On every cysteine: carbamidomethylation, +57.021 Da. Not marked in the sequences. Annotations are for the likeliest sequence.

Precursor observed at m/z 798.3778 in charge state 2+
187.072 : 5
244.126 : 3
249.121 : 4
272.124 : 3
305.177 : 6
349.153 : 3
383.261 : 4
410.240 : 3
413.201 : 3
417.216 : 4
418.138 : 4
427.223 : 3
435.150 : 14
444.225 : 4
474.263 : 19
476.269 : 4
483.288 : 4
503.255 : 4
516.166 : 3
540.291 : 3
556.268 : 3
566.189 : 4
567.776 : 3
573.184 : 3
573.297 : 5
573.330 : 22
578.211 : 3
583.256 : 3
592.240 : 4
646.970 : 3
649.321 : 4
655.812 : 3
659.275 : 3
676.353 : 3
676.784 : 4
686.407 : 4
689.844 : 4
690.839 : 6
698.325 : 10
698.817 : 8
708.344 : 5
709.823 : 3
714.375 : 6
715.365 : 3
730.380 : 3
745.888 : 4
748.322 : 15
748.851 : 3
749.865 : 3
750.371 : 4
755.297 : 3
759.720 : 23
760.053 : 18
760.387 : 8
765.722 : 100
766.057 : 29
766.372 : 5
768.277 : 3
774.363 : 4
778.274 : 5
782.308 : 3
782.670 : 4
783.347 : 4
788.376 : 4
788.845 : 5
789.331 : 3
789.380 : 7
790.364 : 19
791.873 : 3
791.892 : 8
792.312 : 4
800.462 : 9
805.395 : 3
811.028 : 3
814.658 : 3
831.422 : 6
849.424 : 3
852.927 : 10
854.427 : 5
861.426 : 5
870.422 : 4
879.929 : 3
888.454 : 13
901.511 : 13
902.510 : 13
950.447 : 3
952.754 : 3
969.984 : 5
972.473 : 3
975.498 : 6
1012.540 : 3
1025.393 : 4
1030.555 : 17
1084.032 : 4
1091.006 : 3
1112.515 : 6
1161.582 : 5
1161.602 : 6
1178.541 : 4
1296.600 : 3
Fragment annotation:
| m/z | ion |
|---|---|
| 435.15 | b4 |
| 474.26 | y4 |
| 566.19 | b5 |
| 573.33 | y5 |
| 686.41 | y6 |
| 778.27 | b7-H2O |
| 789.38 | parent-H2O²⁺ |
| 800.46 | y7 |
| 901.51 | y8 |
| 902.51 | y8 isotope |
| 1012.54 | y9-H2O |
| 1030.56 | y9 |
| 1161.60 | y10 |
Best match: MSSEMETNIVAVER [99%]
Modifications: none
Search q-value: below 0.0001
Observed mass: 1594.741 Da
Residues whose order the peaks leave open: M1-E4, A11-R14

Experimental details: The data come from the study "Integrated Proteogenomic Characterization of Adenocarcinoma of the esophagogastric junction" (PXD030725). The sample under study is from Homo sapiens. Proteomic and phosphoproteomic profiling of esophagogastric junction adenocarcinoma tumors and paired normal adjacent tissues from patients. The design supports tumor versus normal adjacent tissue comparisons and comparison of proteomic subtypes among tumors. Experimental condition: material: esophagogastric junction tissue. Enzyme used for proteolysis: trypsin. MS used: autoflex.